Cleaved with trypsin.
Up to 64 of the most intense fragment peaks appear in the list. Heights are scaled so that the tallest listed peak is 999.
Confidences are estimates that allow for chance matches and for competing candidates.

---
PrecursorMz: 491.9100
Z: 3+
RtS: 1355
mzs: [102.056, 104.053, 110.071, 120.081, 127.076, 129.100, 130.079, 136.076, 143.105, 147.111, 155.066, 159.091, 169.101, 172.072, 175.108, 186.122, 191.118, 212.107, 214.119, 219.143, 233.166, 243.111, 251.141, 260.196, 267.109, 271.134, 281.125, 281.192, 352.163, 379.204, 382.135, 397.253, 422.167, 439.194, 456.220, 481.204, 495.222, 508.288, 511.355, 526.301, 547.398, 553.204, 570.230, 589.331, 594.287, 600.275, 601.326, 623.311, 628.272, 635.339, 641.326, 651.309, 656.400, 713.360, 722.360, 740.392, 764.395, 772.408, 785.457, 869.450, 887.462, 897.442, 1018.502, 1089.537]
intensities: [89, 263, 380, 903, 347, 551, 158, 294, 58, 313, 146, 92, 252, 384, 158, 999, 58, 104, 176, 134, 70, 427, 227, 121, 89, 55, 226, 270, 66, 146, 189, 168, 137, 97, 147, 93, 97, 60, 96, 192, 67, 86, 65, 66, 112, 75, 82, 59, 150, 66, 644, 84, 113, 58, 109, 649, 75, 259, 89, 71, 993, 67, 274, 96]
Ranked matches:
1. NVGNAMFVDEHLK 99%
Mods: none | Cleavages seen: 10 of 12 | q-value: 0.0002 | Precursor neutral mass: 1472.708 Da | Termini: one end was not made by the enzyme
Explained peaks:
mz,ion
102.056,imm(E)
104.053,imm(M)
110.071,imm(H)
120.081,imm(F)
129.100,y1-H2O
147.111,y1
172.072,int(GN)
186.122,a2
214.119,b2
260.196,y2
267.109,int(EH)
382.135,int(DEH)
397.253,y3
439.194,b5-NH3
456.220,b5
481.204,int(VDEH)
495.222,int(DEHL)
508.288,y4-H2O
526.301,y4
570.230,b6-NH3
623.311,y5-H2O
641.326,y5
740.392,y6
869.450,y7-H2O
887.462,y7
1018.502,y8
1089.537,y9